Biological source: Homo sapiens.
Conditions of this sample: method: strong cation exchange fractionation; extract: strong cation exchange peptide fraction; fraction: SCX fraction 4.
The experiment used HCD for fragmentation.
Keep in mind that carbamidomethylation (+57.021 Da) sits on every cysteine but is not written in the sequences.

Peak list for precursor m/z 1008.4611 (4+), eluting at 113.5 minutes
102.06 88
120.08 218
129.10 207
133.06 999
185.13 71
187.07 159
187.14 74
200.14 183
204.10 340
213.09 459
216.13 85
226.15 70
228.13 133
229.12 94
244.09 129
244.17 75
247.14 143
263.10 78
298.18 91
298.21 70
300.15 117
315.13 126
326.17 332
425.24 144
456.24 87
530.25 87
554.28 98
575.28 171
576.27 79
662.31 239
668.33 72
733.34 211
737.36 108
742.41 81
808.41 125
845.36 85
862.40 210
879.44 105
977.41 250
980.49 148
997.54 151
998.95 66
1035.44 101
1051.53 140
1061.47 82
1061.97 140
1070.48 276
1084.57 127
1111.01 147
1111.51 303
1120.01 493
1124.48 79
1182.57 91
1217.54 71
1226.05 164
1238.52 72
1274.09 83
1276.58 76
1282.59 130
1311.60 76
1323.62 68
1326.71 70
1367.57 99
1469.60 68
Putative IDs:
#1 QVLDSKAPKPEDIDEEDDDVPDLVENFDEASKNEAN picked at isotope +1 (90%)
Modifications: none; Chemical formula: C169H261N43O71; Matched intensity: 73%; Backbone bonds with an ion: 16 of 35; Protein's organism: Homo sapiens; Observed mass: 4029.815 Da (M+1 peak)
Labelled peaks: 133.06 y1, 1120.01 b20²⁺, 213.09 int. PD, 204.10 y2, 326.17 int. PDL, 1111.51 b20-NH3²⁺, 1070.48 b19²⁺, 977.41 y9, 662.31 y6, 120.08 imm F, 733.34 y7, 200.14 a2, 575.28 y5, 1226.05 b22²⁺, 187.07 y2-NH3, 1111.01 b20-H2O²⁺, 425.24 int. VPDL, 1061.97 b19-NH3²⁺, 228.13 b2, 1282.59 b23²⁺, 244.09 int. EN, 315.13 y3-H2O, 1367.57 y12, 554.28 int. PDLVE, 229.12 int. LD, 102.06 imm E, 456.24 b4, 216.13 int. SK, 845.36 y8-NH3, 1274.09 b23-NH3²⁺, 1061.47 b19-H2O²⁺, 742.41 b7, 1124.48 y10, 263.10 int. FD, 1238.52 y11, 668.33 int. PDLVEN, 1217.54 b22-NH3²⁺, 226.15 int. PK, 1323.62 b24-NH3²⁺